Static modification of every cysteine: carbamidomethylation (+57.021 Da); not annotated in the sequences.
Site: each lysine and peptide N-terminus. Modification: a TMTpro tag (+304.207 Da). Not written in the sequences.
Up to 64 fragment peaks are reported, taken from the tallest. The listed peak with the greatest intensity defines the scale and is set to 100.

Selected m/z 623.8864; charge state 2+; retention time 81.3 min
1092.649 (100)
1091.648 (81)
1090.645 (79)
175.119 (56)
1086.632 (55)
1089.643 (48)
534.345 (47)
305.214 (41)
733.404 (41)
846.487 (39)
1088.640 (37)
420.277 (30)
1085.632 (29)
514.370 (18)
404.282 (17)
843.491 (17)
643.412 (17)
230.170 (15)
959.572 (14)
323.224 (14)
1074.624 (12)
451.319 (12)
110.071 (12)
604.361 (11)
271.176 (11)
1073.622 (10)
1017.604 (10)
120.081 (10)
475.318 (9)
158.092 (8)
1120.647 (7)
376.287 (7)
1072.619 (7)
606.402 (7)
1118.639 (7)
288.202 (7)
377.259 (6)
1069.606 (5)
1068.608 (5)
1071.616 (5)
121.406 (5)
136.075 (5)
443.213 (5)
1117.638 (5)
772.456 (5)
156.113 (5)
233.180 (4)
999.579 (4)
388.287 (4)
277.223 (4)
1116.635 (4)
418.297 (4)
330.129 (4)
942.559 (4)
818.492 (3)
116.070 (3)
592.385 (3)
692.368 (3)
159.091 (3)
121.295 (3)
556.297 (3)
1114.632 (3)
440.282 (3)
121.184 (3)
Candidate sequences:
1. VAEELILR 99%
Modifications: only the fixed ones
Elemental formula: C50[13C]7H100N12[15N]2O16
Mass error: -2.8 ppm
Share of listed intensity explained: 31%
Species: Homo sapiens
Measured neutral mass: 1245.758 Da
Annotation: 158.092 [y(1)-NH3], 175.119 [y(1)], 271.176 [y(2)-NH3], 288.202 [y(2)], 305.214 [cleaved tag], 330.129 [internal AEE], 376.287 [a(1)], 404.282 [b(1)], 443.213 [internal AEEL], 475.318 [b(2)], 514.370 [y(4)], 604.361 [b(3)], 643.412 [y(5)], 733.404 [b(4)], 772.456 [y(6)], 818.492 [a(5)], 843.491 [y(7)], 846.487 [b(5)], 959.572 [b(6)]

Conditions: This sample is of Homo sapiens origin. The protease used was trypsin. The measurements used Orbitrap Exploris 480 as the mass spectrometer and HCD for fragmentation.